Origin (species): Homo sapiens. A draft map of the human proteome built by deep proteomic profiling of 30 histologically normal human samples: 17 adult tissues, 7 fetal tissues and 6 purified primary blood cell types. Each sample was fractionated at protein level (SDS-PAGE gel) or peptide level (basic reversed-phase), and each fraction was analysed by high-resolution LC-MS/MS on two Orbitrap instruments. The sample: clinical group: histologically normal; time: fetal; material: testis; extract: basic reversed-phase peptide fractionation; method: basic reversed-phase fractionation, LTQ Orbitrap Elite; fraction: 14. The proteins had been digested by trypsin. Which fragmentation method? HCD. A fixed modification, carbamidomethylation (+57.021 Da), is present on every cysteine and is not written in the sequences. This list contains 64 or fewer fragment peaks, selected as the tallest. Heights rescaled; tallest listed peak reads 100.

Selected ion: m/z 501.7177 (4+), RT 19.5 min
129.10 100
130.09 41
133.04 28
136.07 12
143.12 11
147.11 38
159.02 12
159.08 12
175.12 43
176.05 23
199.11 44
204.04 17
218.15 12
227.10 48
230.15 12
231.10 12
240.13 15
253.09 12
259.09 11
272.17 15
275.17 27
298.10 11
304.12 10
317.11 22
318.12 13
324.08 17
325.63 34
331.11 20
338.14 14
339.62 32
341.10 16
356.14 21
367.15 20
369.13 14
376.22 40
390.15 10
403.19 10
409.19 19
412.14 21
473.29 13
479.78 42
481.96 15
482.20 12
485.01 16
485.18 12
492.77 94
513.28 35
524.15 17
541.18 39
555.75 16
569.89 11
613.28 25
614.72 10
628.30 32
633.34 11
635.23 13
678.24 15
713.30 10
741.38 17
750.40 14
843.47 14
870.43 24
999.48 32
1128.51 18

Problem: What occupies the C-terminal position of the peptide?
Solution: Residue: lysine (K).

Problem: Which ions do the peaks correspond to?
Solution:
- y1-H2O, 129.10
- y1-NH3, 130.09
- imm(C(cam)), 133.04
- y1, 147.11
- a1, 176.05
- b1, 204.04
- y2, 218.15
- y3, 275.17
- HAE internal, 338.14
- b5²⁺, 339.62
- b2, 341.10
- PEE internal, 356.14
- y4, 376.22
- b6²⁺, 390.15
- y11³⁺, 409.19
- b3, 412.14
- PEEE internal, 485.18
- y5, 513.28
- b4, 541.18
- y10-H2O²⁺, 555.75
- y11²⁺, 613.28
- y6, 628.30
- b5, 678.24
- PEEEID internal, 713.30
- y7, 741.38
- y8, 870.43
- y9, 999.48
- y10, 1128.51

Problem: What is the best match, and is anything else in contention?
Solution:
  [Carbamyl]-CHAEHTPEEEIDHTGAK (confidence 0.99)

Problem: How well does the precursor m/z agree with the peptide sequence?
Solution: The calculated value is m/z 501.7183, and the resulting error is -1.1 ppm.

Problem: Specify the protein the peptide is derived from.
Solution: Heat shock 70 kDa protein 4L (HSPA4L, O95757), residues 540 to 556.